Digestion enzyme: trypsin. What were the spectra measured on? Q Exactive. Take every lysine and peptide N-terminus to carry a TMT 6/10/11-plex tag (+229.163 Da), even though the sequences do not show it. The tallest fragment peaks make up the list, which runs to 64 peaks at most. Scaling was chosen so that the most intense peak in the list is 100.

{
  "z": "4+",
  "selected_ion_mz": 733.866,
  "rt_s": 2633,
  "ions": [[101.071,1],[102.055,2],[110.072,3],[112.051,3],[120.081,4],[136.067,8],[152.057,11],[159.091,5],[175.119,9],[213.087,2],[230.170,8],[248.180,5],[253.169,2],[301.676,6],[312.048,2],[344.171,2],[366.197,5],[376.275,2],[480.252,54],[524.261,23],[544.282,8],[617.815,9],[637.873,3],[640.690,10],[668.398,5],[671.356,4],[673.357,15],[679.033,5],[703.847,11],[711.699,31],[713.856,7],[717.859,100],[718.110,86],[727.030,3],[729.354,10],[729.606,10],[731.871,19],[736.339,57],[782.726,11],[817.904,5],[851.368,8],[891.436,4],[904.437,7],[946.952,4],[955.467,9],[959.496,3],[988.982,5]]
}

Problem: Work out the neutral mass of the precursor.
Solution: Computed: 2931.435 Da. Method: (m/z − 1.00728) × 4.

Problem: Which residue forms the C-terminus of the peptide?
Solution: Arginine (R).

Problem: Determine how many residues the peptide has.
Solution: Residue count: 19.

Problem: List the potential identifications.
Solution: TRDELDQFLDKM[Oxidation]DDPDYWR (confidence 0.99)

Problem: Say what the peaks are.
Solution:
101.071	immonium Q
102.055	immonium E
120.081	immonium F
159.091	immonium W
175.119	y1
230.170	intact tag
301.676	b3^2
344.171	y2-NH3
366.197	b4^2
480.252	b6^2
524.261	y3
544.282	b7^2
617.815	b8^2
717.859	precursor-CH4SO^4
718.110	precursor-CH4SO^4 iso1
729.354	precursor-H2O^4
729.606	precursor-NH3^4
731.871	b10^2
736.339	y5
851.368	y6
959.496	b6

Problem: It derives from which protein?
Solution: Ribosome biogenesis protein BOP1 (BOP1, Q14137), residues 165 to 183.

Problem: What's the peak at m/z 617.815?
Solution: The ion b8^2 accounts for m/z 617.815: the first 8 residues (TRDELDQF), charge 2+.